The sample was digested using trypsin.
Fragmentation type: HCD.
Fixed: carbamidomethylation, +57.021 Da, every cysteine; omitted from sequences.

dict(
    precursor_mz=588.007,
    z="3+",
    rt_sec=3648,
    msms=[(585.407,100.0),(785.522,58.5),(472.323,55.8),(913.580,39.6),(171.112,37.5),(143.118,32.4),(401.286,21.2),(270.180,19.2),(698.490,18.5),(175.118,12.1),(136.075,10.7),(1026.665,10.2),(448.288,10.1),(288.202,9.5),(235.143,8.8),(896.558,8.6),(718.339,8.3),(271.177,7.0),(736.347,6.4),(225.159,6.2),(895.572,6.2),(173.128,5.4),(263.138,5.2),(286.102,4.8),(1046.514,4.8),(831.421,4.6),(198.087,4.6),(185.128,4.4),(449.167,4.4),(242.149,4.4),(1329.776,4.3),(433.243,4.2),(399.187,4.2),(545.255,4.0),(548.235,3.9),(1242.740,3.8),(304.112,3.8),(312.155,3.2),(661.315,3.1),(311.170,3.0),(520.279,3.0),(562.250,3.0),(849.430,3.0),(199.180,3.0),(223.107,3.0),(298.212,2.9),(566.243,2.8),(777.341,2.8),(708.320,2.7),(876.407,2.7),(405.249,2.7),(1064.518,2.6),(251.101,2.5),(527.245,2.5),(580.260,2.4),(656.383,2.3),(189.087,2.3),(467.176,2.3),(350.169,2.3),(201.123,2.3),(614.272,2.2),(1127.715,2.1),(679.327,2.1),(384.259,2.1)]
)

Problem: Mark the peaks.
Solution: y1 +R 175.118; y2 +I 288.202; y3 +I 401.286; y4 +A 472.323; y5 +I 585.407; y6 +I 698.490; y7 +S 785.522; y8 +Q 913.580; y9 +I 1026.665; y10 +T 1127.715; y11 +N[+0.9840] 1242.740; y12 +S 1329.776; b2 +AV 171.112; b3 +V 270.180; b4 +Y 433.243; b5 +S 520.279; b7 +N[+0.9840]T 736.347; b8 +I 849.430; b10 +QS 1064.518; y2-NH3 271.177; y3-NH3 384.259; y8-H2O 895.572; y8-NH3 896.558; y8-H2O++ 448.288; y12-H2O++ 656.383; b7-H2O 718.339; b8-H2O 831.421; b10-H2O 1046.514; a2 143.118; a4 405.249; int(SI-CO) 173.128; int(IA) 185.128; int(SI) 201.123; int(YS-CO) 223.107; int(VY-CO) 235.143; int(IQ) 242.149; int(YS) 251.101; int(VY) 263.138; int(SN[+0.9840]T-H2O) 286.102; int(IIA) 298.212; int(SN[+0.9840]T) 304.112; int(VYS) 350.169; int(YSN[+0.9840]T) 467.176; imm Y 136.075

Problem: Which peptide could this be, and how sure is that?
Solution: AVVYSN[+0.9840]TIQSIIAIIR [99%]